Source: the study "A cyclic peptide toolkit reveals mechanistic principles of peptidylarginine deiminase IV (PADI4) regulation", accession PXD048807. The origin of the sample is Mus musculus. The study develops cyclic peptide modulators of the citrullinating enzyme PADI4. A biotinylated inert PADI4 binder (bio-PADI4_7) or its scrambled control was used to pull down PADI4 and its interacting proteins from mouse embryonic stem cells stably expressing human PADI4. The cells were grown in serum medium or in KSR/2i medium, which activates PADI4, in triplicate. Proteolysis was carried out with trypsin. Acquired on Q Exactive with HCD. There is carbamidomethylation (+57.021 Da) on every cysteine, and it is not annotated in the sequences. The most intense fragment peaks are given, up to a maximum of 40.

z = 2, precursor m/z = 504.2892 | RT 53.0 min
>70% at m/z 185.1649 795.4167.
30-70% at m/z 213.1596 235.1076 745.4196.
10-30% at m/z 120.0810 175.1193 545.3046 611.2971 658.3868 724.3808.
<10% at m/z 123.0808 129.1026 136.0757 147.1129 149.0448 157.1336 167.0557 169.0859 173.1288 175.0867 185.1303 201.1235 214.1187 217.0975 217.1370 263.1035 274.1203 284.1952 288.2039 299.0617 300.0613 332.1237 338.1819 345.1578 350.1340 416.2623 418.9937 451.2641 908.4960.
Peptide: VIALCLYR [0.99]
PTMs: only the fixed ones
Backbone bonds with an ion: 7 of 7
Neutral mass: 1006.564 Da
Identified fragments: 136.0757 (Y immonium), 157.1336 (internal IA-CO), 175.1193 (y1), 185.1303 (internal IA), 185.1649 (a2), 213.1596 (b2), 274.1203 (internal LC), 284.1952 (b3), 338.1819 (y2), 345.1578 (internal ALC), 451.2641 (y3), 611.2971 (y4), 724.3808 (y5), 795.4167 (y6), 908.4960 (y7)
Probably mixed in: DFSLEQLR, charge 2, m/z 504.26; its peaks: 263.1035 (b2), 288.2039 (y2), 350.1340 (b3), 416.2623 (y3), 545.3046 (y4), 658.3868 (y5), 745.4196 (y6)